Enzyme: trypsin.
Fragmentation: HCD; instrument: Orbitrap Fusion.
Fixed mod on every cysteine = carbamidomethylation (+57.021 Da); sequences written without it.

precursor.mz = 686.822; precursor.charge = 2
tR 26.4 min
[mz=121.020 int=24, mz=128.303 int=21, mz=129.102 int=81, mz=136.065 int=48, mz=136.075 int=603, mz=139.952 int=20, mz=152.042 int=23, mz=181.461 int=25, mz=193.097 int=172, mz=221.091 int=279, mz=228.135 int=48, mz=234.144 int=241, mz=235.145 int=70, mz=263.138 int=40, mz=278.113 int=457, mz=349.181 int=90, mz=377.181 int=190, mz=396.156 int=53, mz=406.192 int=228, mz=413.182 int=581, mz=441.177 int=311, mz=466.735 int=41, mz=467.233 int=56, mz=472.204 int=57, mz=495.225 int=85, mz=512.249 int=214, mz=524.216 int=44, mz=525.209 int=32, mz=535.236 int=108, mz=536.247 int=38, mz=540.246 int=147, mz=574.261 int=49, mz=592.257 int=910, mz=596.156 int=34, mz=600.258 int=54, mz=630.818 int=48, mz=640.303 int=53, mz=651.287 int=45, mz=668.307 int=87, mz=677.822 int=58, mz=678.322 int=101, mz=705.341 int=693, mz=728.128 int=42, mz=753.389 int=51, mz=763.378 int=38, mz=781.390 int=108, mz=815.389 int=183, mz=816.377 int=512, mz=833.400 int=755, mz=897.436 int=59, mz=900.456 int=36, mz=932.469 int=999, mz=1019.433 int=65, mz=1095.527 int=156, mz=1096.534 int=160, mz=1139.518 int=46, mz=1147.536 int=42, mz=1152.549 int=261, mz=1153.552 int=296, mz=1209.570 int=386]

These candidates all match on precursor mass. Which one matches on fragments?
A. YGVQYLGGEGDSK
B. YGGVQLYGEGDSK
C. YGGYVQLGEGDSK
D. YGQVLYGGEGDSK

Candidate C: YGGYVQLGEGDSK. Matched b and y ions: 9 for A, 12 for B, 17 for C and 9 for D.

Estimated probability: 0.99
Annotated peaks: 129.10 y1-18; 136.08 imm(Y); 193.10 a2; 221.09 b2; 228.14 internal VQ; 234.14 y2; 235.15 internal YV-28; 263.14 internal YV; 278.11 b3; 377.18 internal GGYV; 406.19 y4; 413.18 a4; 441.18 b4; 466.74 y9^2; 512.25 a5; 535.24 y5; 540.25 b5; 592.26 y6; 668.31 b6; 677.82 precursor-18^2; 705.34 y7; 753.39 a7; 763.38 b7-18; 781.39 b7; 815.39 y8-18; 816.38 y8-17; 833.40 y8; 932.47 y9; 1095.53 y10; 1096.53 y10 iso1; 1152.55 y11; 1153.55 y11 iso1; 1209.57 y12